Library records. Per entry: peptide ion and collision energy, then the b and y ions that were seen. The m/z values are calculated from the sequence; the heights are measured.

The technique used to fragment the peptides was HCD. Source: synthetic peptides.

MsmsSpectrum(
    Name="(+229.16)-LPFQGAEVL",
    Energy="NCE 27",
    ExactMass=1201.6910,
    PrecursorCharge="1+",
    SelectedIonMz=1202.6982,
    mz=[343.254, 440.307, 587.375, 616.330, 715.434, 772.456, 843.493, 860.451, 972.535, 1071.604],
    ab=[62, 5, 19, 5, 42, 17, 29, 100, 63, 82],
    annotation=["b1", "b2", "b3", "y6", "b4", "b5", "b6", "y8", "b7", "b8"]
)

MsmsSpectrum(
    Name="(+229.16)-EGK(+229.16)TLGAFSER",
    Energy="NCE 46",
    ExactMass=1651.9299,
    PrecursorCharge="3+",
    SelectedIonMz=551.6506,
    mz=[175.119, 304.162, 359.213, 387.250, 391.194, 416.234, 437.774, 494.316, 522.826, 538.262, 558.345, 609.299, 619.359, 631.879, 647.869, 666.321, 675.395, 739.916, 779.405, 880.452, 1115.682],
    ab=[100, 10, 25, 8, 7, 7, 17, 15, 58, 7, 37, 6, 4, 6, 7, 19, 5, 6, 13, 12, 1],
    annotation=["y1", "y2", "b1", "b3²⁺", "y3", "b2", "b4²⁺", "b5²⁺", "b6²⁺", "y4", "b7²⁺", "y5", "y9²⁺", "b8²⁺", "y10²⁺", "y6", "b9²⁺", "b10²⁺", "y7", "y8", "b7"]
)

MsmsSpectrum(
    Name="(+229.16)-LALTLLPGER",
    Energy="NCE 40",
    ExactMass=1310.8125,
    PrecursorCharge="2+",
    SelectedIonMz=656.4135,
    mz=[175.119, 343.254, 361.183, 414.291, 458.236, 527.375, 571.320, 684.404, 785.452, 898.536, 969.573, 1008.665],
    ab=[15, 76, 1, 82, 15, 100, 5, 6, 14, 12, 26, 1],
    annotation=["y1", "b1", "y3", "b2", "y4", "b3", "y5", "y6", "y7", "y8", "y9", "b8"]
)

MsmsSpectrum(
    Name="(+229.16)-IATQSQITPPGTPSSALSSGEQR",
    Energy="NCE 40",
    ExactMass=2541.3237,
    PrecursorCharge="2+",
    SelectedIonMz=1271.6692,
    mz=[175.119, 303.178, 343.254, 414.291, 515.339, 576.274, 643.398, 663.306, 730.430, 776.390, 847.427, 858.488, 934.459, 971.572, 1072.620, 1118.544, 1276.613, 1373.666, 1470.718, 1571.766],
    ab=[34, 37, 100, 91, 40, 9, 47, 15, 40, 6, 7, 83, 6, 35, 19, 30, 11, 16, 37, 8],
    annotation=["y1", "y2", "b1", "b2", "b3", "y5", "b4", "y6", "b5", "y7", "y8", "b6", "y9", "b7", "b8", "y11", "y13", "y14", "y15", "y16"]
)

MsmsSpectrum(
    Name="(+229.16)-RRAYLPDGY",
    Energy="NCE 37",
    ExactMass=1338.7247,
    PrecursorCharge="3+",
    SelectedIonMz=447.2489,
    mz=[182.081, 239.103, 271.690, 307.208, 386.271, 388.740, 445.282, 451.182, 493.809, 551.322, 579.833, 613.410, 776.473],
    ab=[82, 21, 6, 11, 4, 50, 49, 2, 22, 100, 29, 2, 7],
    annotation=["y1", "y2", "b2²⁺", "b3²⁺", "b1", "b4²⁺", "b5²⁺", "y4", "b6²⁺", "b7²⁺", "b8²⁺", "b3", "b4"]
)

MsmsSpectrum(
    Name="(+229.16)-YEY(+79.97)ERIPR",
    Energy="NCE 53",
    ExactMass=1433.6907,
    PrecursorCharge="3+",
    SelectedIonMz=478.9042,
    mz=[136.589, 175.119, 193.132, 271.182, 272.172, 335.703, 385.256, 393.234, 522.276, 525.728, 765.306, 894.348],
    ab=[1, 100, 6, 7, 84, 2, 20, 47, 41, 2, 4, 3],
    annotation=["y2²⁺", "y1", "y3²⁺", "y4²⁺", "y2", "y5²⁺", "y3", "b1", "b2", "b5²⁺", "b3", "b4"]
)

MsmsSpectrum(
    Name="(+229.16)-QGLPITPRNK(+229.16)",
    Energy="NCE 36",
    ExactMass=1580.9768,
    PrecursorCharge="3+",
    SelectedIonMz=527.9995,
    mz=[358.229, 372.240, 376.276, 415.250, 490.319, 527.832, 528.334, 612.885, 738.471, 839.519, 1054.657],
    ab=[2, 2, 2, 3, 3, 4, 100, 8, 3, 2, 3],
    annotation=["b1", "y4²⁺", "y1", "b2", "y2", "y7²⁺", "b3", "y9²⁺", "b5", "b6", "y7"]
)

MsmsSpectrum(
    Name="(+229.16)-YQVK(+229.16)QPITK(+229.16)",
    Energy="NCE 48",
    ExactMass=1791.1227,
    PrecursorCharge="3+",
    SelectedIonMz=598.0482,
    mz=[376.276, 393.234, 477.323, 489.313, 521.292, 553.342, 590.407, 620.361, 687.460, 815.519, 1105.677],
    ab=[50, 68, 55, 29, 100, 26, 13, 32, 66, 3, 3],
    annotation=["y1", "b1", "y2", "b4²⁺", "b2", "b5²⁺", "y3", "b3", "y4", "y5", "b5"]
)

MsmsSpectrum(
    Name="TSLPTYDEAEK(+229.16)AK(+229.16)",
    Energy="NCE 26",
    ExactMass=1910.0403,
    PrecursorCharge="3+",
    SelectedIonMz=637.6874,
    mz=[189.087, 302.171, 376.276, 402.789, 447.313, 467.310, 502.829, 567.350, 624.864, 706.395, 756.919, 805.445, 861.988],
    ab=[7, 2, 3, 2, 4, 3, 7, 8, 18, 19, 13, 100, 3],
    annotation=["b2", "b3", "y1", "y3²⁺", "y2", "y4²⁺", "y5²⁺", "y6²⁺", "y7²⁺", "y8²⁺", "y9²⁺", "y10²⁺", "y11²⁺"]
)

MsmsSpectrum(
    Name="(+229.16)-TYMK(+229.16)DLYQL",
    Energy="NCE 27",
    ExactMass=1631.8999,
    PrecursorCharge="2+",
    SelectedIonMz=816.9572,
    mz=[260.160, 331.218, 423.224, 491.793, 494.281, 536.308, 549.307, 605.849, 625.322, 687.381, 751.410, 1008.593, 1097.607, 1139.633, 1210.691, 1302.697, 1373.754],
    ab=[7, 11, 3, 8, 5, 1, 92, 30, 4, 62, 100, 3, 3, 2, 3, 5, 3],
    annotation=["y2", "b1", "y3", "b4²⁺", "b2", "y4", "b5²⁺", "b6²⁺", "b3", "b7²⁺", "b8²⁺", "y6", "b5", "y7", "b6", "y8", "b7"]
)

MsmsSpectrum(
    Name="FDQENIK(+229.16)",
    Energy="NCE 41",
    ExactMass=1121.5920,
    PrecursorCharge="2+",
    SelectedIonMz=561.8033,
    mz=[263.103, 376.276, 391.161, 489.360, 520.204, 603.403, 732.445, 860.504],
    ab=[13, 100, 6, 20, 4, 26, 15, 4],
    annotation=["b2", "y1", "b3", "y2", "b4", "y3", "y4", "y5"]
)

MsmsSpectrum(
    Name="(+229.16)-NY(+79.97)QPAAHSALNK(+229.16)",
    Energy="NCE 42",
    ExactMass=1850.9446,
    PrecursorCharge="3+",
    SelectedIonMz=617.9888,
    mz=[344.213, 376.276, 449.769, 490.319, 546.247, 587.243, 589.763, 603.403, 625.282, 674.440, 715.301, 761.472, 812.354, 883.391, 898.531, 954.428],
    ab=[16, 42, 12, 44, 8, 24, 11, 39, 5, 42, 100, 61, 9, 48, 9, 49],
    annotation=["b1", "y1", "y6²⁺", "y2", "b7²⁺", "b2", "b8²⁺", "y3", "b9²⁺", "y4", "b3", "y5", "b4", "b5", "y6", "b6"]
)

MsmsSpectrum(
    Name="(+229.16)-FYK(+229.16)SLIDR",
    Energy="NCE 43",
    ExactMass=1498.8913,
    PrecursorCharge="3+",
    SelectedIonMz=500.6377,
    mz=[175.119, 290.146, 377.239, 403.230, 449.284, 480.806, 492.800, 516.314, 540.302, 549.342, 562.337, 603.346, 605.884, 663.397],
    ab=[100, 5, 16, 5, 15, 3, 32, 4, 7, 22, 10, 7, 4, 17],
    annotation=["y1", "y2", "b1", "y3", "b3²⁺", "y6²⁺", "b4²⁺", "y4", "b2", "b5²⁺", "y7²⁺", "y5", "b6²⁺", "b7²⁺"]
)